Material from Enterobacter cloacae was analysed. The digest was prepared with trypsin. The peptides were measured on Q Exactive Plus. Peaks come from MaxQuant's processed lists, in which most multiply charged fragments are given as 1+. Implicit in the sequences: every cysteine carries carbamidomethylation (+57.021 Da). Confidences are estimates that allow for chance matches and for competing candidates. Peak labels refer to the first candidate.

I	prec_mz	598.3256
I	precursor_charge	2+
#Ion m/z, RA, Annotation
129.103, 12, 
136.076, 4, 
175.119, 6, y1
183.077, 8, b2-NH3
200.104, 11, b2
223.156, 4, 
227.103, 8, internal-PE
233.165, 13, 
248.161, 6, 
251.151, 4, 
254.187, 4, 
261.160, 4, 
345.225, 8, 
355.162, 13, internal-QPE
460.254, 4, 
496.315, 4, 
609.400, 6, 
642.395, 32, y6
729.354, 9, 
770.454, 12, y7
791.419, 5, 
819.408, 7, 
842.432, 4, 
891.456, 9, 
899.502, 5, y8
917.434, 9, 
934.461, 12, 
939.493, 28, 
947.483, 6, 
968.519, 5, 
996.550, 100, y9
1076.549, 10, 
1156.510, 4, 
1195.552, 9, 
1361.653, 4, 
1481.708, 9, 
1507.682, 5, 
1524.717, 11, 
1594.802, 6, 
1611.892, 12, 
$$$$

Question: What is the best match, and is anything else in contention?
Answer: AQPEQPGLLSR (prob. 99%)

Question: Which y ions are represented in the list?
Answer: y1, y6, y7, y8 and y9.

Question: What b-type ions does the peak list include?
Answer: b2.

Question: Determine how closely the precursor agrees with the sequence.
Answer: The calculated m/z comes out at 598.3251, for an error of +0.8 ppm.

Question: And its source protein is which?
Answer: Ribonuclease E (rne, A0A7H8UIZ4), residues 562 to 572.